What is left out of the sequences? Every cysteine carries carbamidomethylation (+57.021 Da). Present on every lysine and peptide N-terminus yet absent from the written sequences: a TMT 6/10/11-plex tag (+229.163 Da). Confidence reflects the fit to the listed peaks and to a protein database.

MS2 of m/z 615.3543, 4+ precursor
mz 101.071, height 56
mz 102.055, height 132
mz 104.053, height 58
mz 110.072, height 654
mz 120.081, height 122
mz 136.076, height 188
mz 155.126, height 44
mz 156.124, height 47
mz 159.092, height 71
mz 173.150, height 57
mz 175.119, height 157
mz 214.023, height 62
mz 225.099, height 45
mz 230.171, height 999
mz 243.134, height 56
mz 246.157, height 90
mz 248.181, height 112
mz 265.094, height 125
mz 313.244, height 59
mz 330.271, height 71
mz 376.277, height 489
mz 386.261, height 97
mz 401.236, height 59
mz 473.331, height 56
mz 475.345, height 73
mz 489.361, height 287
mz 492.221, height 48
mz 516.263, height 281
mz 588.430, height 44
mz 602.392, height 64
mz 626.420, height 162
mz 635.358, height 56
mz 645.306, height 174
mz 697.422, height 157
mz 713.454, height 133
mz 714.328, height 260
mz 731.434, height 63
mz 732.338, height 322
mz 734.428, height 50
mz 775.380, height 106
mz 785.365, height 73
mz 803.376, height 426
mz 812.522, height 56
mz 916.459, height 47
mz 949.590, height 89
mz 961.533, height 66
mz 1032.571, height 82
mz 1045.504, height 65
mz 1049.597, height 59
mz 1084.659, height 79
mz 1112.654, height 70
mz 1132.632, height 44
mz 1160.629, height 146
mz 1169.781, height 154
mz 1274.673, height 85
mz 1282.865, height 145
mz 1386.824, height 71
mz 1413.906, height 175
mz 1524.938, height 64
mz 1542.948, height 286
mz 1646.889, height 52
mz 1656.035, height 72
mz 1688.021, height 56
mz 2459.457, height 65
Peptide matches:
1. GNDESAIEMIKVSHLK (prob. 99%)
Calculated mass: 2457.3870 Da
Precursor mass error: +0.5 ppm
Share of listed intensity explained: 68%
Cleavages seen: 14 of 15
Protein's organism: Homo sapiens
Neutral mass: 2457.388 Da
Order taken from the database: G1-N2
Peak labels: E immonium at 102.055, M immonium at 104.053, H immonium at 110.072, int(SH) at 225.099, cleaved tag at 230.171, int(IE) at 243.134, y1 at 376.277, b2 at 401.236, y2 at 489.361, b3 at 516.263, int(MIK) at 602.392, y3 at 626.420, b4 at 645.306, y4 at 713.454, b5-H2O at 714.328, int(EMIK) at 731.434, b5 at 732.338, a6 at 775.380, b6-H2O at 785.365, b6 at 803.376, y5 at 812.522, b7 at 916.459, b8 at 1045.504, y6 at 1169.781, y7 at 1282.865, y8 at 1413.906, y9-H2O at 1524.938, y9 at 1542.948, b11 at 1646.889, y10 at 1656.035

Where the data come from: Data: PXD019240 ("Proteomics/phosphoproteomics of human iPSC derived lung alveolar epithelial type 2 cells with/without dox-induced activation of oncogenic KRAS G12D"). The sample was taken from Homo sapiens. The sample: strain: iPSC line with NKX2-1 GFP and SFTPC tdTomato reporters; material: iPSC-derived alveolar epithelial type 2 cells; genotype: doxycycline-inducible KRAS G12D in AAVS1; extract: whole proteome; tmt mix: doxycycline vs vehicle. The protein sample was treated with trypsin for digestion. MS/MS acquired on Q Exactive HF-X. Note that fragments of known charge are reported as if singly charged.